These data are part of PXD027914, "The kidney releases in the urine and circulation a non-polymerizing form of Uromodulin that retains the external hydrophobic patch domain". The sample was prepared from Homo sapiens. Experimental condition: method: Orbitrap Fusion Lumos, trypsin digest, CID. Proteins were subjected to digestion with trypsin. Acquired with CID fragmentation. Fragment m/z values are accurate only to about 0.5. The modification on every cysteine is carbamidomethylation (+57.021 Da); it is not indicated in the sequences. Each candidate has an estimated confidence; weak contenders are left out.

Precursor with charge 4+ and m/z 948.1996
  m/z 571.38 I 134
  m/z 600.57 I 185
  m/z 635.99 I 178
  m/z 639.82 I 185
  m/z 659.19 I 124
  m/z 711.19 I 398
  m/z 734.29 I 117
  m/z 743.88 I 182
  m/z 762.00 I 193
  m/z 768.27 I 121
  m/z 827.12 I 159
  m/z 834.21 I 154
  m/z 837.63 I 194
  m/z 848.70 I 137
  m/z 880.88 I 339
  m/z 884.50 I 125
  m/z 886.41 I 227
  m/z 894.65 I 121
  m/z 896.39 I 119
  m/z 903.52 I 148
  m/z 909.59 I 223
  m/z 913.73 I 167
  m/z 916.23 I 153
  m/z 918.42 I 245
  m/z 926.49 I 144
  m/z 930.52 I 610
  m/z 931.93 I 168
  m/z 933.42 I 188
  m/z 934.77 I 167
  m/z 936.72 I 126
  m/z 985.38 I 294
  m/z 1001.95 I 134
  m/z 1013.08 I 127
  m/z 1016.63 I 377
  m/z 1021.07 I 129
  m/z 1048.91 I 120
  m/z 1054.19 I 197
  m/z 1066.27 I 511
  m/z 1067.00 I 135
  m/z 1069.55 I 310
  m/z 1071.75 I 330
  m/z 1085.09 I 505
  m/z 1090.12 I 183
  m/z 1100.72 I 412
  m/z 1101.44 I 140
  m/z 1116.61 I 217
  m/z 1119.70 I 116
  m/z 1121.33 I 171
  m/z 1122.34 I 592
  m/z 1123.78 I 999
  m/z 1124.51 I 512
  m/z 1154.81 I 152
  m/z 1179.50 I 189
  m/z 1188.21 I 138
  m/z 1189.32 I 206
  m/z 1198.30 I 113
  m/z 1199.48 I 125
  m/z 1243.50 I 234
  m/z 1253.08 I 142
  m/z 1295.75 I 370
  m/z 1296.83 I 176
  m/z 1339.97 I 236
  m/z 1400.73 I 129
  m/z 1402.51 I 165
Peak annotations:
903.52 → y15^2+
1066.27 → y18^2+
711.19 → y18^3+
1123.78 → y19^2+
1188.21 → y20^2+
1295.75 → y22^2+
1154.81 → y30^3+
886.41 → b8
985.38 → b9
1100.72 → b10
1199.48 → b11
Proposed sequence: TPEVTCVVVDVSQEDPEVQFNWYVDGVEVHNAK with an M+1 precursor
Posterior probability: 85%
PTMs: only the fixed ones
Explained intensity: 26%
Protein match: Immunoglobulin heavy constant gamma 4 (IGHG4, P01861)
Protein positions: 136-168
Taxon: Homo sapiens
Residues whose order the peaks leave open: T1-E3, V4-V8, S12-Q13, P16-V18, Q19-K33